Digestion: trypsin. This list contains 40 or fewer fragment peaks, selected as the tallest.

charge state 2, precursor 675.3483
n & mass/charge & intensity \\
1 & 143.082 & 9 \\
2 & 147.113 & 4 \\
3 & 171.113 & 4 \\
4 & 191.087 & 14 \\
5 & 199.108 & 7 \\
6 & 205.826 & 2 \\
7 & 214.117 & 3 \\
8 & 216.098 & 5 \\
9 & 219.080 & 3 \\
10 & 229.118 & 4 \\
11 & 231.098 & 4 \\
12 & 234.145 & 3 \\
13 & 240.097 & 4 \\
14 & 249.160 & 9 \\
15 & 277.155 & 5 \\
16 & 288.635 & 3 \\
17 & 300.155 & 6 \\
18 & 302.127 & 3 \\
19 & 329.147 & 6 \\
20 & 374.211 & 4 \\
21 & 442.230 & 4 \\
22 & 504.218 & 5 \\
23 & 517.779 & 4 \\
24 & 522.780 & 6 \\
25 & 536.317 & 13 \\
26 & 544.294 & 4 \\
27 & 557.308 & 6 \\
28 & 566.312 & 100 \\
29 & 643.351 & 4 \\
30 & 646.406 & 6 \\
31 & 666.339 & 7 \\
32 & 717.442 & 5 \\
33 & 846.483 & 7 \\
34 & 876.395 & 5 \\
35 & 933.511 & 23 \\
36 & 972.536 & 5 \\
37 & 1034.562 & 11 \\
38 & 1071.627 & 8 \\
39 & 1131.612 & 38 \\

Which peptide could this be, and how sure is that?
- SMPTSEAFRPVK, 0.99

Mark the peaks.
y1 at 147.113, y5 at 646.406, y6 at 717.442, y7 at 846.483, y8 at 933.511, y9 at 1034.562, y9++ at 517.779, y10 at 1131.612, y10++ at 566.312, b2 at 219.080, b5 at 504.218, y10-H2O++ at 557.308, a2 at 191.087, prec-H2O++ at 666.339, int. PT-CO at 171.113, int. PT at 199.108